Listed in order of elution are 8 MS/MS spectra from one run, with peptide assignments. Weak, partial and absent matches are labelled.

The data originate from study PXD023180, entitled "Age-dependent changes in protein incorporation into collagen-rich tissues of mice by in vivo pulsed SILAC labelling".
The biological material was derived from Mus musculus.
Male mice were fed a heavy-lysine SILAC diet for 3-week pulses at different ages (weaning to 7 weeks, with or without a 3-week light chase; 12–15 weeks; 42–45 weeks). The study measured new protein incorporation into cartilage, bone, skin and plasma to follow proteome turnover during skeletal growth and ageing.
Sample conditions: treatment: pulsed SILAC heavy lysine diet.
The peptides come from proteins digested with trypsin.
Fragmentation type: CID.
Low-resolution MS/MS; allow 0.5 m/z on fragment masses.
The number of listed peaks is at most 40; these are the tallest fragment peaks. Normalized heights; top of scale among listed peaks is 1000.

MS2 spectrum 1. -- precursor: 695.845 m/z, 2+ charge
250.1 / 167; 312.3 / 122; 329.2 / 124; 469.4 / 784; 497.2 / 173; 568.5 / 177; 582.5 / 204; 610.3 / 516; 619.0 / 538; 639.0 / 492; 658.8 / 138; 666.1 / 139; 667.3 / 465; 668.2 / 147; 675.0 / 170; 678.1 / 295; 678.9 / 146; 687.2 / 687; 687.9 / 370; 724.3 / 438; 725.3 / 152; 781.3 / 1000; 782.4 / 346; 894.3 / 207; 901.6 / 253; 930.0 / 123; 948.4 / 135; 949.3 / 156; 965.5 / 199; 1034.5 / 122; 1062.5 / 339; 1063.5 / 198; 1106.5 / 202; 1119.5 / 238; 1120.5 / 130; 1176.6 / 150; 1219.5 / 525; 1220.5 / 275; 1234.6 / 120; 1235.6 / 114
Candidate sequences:
#1 GPP[Oxidation]GERGGP[Oxidation]GPAGPR [0.75]
#2 other [0.25]
Interpreted peaks: 781.3: y9, 469.4: y10++, 687.2: parent-H2O++, 619.0: y13++, 1219.5: y13-NH3, 610.3: b6, 667.3: y7 or b7, 724.3: y8, 782.4: y9 M+1, 1062.5: b12, 1220.5: y13-NH3 M+1, 1119.5: b13, 894.3: b10, 1106.5: y12-NH3, 1063.5: b12 M+1, 497.2: y5, 250.1: b3-H2O, 725.3: y8 M+1, 1120.5: b13 M+1, 329.2: y3, 1034.5: a12

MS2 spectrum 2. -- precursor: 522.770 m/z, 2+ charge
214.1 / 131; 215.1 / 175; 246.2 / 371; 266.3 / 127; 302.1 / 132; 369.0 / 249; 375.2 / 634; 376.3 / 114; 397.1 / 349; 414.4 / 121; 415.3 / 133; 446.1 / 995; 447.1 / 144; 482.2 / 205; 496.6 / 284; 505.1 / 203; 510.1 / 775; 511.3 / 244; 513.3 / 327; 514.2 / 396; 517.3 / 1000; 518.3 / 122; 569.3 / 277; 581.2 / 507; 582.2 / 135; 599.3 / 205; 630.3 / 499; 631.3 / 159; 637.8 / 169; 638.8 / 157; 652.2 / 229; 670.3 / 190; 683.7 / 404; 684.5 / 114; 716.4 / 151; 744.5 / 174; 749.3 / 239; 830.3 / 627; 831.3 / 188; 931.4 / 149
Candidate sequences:
#1 EGDLLAAQ[Deamidated]AR [0.99]
Formula: C43H73N13O17
Interpreted peaks: 517.3: y5, 446.1: y4, 375.2: y3, 581.2: b6-H2O, 630.3: y6, 514.2: parent-H2O++, 246.2: y2, 397.1: b4-H2O, 652.2: b7-H2O, 599.3: b6, 670.3: b7, 631.3: y6 M+1, 447.1: y4 M+1, 582.2: b6-H2O M+1, 302.1: b3, 518.3: y5 M+1, 376.3: y3 M+1

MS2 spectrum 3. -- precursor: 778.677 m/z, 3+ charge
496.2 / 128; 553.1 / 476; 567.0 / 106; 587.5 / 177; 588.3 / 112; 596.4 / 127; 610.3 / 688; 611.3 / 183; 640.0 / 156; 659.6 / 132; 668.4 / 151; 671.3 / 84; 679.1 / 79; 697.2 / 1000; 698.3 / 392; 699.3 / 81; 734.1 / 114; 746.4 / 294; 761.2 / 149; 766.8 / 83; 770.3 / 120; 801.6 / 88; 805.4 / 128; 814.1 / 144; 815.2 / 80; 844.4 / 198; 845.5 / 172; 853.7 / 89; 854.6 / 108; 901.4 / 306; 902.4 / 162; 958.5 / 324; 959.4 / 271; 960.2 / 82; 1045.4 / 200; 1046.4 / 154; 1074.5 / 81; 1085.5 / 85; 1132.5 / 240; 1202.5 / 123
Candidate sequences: unassigned

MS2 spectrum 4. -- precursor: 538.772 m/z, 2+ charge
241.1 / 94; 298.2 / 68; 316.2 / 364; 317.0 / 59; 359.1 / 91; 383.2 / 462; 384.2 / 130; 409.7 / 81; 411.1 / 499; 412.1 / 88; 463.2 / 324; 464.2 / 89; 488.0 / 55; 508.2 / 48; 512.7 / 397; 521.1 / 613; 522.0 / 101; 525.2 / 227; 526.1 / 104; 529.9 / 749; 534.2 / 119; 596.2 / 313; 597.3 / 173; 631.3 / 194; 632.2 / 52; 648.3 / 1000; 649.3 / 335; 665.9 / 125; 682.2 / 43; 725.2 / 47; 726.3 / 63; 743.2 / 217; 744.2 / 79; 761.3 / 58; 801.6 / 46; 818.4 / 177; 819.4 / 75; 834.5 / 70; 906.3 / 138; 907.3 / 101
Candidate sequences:
#1 EEGLNAFYK[Label:13C(6)] [0.99]
Formula: C43[13C]6H71N11O16
Interpreted peaks: 648.3: y5, 529.9: parent-H2O++, 411.1: b4-H2O, 316.2: y2, 649.3: y5 M+1, 463.2: y3, 596.2: b6-H2O, 525.2: b5-H2O, 631.3: y5-NH3, 818.4: y7, 906.3: b8-H2O, 534.2: y4, 526.1: b5-H2O M+1, 907.3: b8-H2O M+1, 241.1: b2-H2O, 464.2: y3 M+1, 412.1: b4-H2O M+1, 409.7: y7++, 819.4: y7 M+1, 632.2: y5-NH3 M+1

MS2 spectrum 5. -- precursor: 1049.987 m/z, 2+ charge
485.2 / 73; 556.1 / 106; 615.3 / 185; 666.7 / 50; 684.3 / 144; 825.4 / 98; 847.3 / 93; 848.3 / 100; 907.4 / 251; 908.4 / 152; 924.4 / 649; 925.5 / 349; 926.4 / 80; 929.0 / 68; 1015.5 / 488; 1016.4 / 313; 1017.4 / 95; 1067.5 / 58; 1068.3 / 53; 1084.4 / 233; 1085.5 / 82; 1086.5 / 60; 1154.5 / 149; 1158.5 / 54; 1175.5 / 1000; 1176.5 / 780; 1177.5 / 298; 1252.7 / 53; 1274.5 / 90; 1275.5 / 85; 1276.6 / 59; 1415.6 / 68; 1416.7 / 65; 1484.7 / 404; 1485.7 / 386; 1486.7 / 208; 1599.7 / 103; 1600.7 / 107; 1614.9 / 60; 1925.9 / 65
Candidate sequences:
#1 NQQQ[Deamidated]DPLVC[Carbamidomethyl]PAYQAYFR [0.40]
#2 NQQ[Deamidated]QDPLVC[Carbamidomethyl]PAYQAYFR [0.40]
#3 NQ[Deamidated]QQDPLVC[Carbamidomethyl]PAYQAYFR [0.10]
Same sequence; the site is what is uncertain.
Interpreted peaks for the first candidate: 1175.5: y9, 1176.5: y9 M+1, 924.4: b8, 1015.5: y8, 1484.7: y12, 1485.7: y12 M+1, 925.5: b8 M+1, 1016.4: y8 M+1, 907.4: b8-NH3, 1084.4: b9, 615.3: b5, 908.4: b8-NH3 M+1, 684.3: y5, 1600.7: y13 M+1, 556.1: y4, 1599.7: y13, 825.4: b7, 847.3: y6, 1274.5: y10, 1275.5: y10 M+1, 1085.5: b9 M+1, 485.2: y3, 1415.6: b12, 929.0: y15++, 1416.7: b12 M+1, 1614.9: b14, 1067.5: b9-NH3, 1158.5: y9-NH3, 1252.7: b11

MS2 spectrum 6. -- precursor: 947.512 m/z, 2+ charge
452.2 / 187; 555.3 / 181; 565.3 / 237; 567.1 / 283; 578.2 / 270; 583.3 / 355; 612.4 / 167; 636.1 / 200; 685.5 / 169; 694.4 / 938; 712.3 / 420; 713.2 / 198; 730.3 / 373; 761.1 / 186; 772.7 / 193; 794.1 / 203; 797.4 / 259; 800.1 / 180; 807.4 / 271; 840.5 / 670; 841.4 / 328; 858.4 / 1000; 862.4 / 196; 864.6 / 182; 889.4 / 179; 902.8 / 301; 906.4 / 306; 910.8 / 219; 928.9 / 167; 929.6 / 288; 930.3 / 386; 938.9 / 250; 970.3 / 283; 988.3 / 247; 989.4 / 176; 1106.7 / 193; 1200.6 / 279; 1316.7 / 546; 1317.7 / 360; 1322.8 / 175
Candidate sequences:
#1 LFDSDPITVVLPEEVSK[Label:13C(6)] [0.90]
Formula: C80[13C]6H138N18O29
Interpreted peaks: 694.4: y6, 1316.7: y12, 1317.7: y12 M+1, 906.4: y8, 1200.6: b11, 807.4: y7, 578.2: b5, 988.3: b9, 889.4: b8 or y8-NH3, 989.4: b9 M+1

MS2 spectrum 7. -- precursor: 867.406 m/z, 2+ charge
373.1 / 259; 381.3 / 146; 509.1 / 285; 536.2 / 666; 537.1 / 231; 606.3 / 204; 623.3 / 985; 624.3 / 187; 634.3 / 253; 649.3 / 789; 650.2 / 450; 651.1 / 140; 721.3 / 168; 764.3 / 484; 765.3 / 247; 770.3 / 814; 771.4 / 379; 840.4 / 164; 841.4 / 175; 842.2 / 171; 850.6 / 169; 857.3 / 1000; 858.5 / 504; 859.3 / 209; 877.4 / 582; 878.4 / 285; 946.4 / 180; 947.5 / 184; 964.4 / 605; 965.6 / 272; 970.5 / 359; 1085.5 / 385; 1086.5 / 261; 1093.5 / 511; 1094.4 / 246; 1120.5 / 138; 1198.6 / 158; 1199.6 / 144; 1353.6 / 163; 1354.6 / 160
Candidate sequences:
#1 [Carbamyl]-SLEYLDLSFNQM[Oxidation]SK [0.90]
Formula: C75H116N18O27S
Interpreted peaks: 857.3: y7, 623.3: y5, 770.3: y6, 649.3: b5, 536.2: b4, 964.4: b8, 877.4: b7, 1093.5: b9-H2O, 764.3: b6, 1085.5: y9, 771.4: y6 M+1, 970.5: y8, 509.1: y4, 878.4: b7 M+1, 965.6: b8 M+1, 1086.5: y9 M+1, 373.1: b3, 765.3: b6 M+1, 1094.4: b9-H2O M+1, 537.1: b4 M+1, 606.3: y5-NH3, 624.3: y5 M+1, 946.4: b8-H2O, 840.4: y7-NH3, 1353.6: b11, 1354.6: b11 M+1, 1198.6: y10, 381.3: y3, 1199.6: y10 M+1

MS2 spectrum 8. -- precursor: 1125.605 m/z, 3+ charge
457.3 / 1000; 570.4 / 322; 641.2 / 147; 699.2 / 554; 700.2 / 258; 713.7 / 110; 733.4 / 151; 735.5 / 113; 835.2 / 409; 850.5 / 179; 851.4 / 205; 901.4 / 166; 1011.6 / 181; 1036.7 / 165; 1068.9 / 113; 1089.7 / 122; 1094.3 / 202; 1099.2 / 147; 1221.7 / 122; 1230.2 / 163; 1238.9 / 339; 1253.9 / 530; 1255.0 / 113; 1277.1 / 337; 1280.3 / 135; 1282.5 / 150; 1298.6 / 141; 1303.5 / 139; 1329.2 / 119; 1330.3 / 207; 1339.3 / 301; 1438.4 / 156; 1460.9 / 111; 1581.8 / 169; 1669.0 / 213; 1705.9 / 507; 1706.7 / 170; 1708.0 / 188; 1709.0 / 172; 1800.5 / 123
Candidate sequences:
#1 EVATPATVVPTGLEQLVSPVM[Oxidation]NLQAIELPGQR picked at isotope +1 [0.60]
#2 EVATPATVVPTGLEQLVSP[Oxidation]VMNLQAIELPGQR picked at isotope +1 [0.20]
#3 EVATPATVVPTGLEQ[Deamidated]LVSPVM[Oxidation]NLQAIELPGQR [0.10]
Interpreted peaks for the first candidate: 457.3: y4, 699.2: y6, 1253.9: y23++, 1705.9: b17, 835.2: y15++, 1238.9: y11, 570.4: y5, 700.2: y6 M+1, 1669.0: y15, 1011.6: y9, 850.5: b9-H2O, 1706.7: b17 M+1, 1581.8: y14, 1303.5: y24++, 1221.7: y11-NH3, 1068.9: b21++